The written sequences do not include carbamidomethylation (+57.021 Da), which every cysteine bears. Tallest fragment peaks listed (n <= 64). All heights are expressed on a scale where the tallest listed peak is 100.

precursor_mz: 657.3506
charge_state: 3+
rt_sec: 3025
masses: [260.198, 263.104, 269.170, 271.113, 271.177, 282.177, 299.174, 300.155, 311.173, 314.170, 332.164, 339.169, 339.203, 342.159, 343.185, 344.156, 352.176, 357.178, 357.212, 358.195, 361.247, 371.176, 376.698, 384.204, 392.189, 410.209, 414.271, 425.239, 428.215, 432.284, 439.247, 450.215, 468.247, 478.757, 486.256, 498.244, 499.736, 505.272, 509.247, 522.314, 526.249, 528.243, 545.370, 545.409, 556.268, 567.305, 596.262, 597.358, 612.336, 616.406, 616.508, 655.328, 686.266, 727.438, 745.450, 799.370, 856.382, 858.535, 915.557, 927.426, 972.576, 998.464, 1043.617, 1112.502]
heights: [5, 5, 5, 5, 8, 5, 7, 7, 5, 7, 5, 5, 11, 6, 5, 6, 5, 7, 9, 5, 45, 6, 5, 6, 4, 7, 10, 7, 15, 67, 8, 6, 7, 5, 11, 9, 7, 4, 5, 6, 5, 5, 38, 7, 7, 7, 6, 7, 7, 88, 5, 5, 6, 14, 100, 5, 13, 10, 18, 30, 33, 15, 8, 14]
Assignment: SMIGHCLGAAGGLEAIATIK
Estimated probability: 99%
Lower-ranked matches: -
PTMs: only the fixed ones
Calculated mass: 1969.0125 Da
Bonds covered: 14 of 19
From protein: 3-oxoacyl-[acyl-carrier-protein] synthase I, chloroplastic (KAS12, P23902)
Protein positions: 385-404
Precursor neutral mass: 1969.030 Da
Order not shown by the fragments: S1-I3, G4-H5, C6-L7, I19-K20
Ion assignments:
745.45  y7+
616.41  y6+
432.28  y4+
361.25  y3+
545.37  y5+
972.58  y10+
927.43  b9+
915.56  y9+
998.46  b10+
1112.50  b12+
727.44  y7-H2O+
856.38  b8+
858.54  y8+
414.27  y4-H2O+
1043.62  y11+
499.74  b10++
357.18  GGLE internal
299.17  AGGL internal
300.16  GLE internal
371.18  b4-H2O+
522.31  y11++
526.25  b5+
528.24  b11++
799.37  b7+
260.20  y2+
332.16  b3+

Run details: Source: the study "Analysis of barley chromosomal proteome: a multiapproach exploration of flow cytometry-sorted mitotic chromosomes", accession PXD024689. Organism of origin: Hordeum vulgare. The sample: strain: Morex. Enzymatic digestion was performed using trypsin. Mass spectrometer: maXis.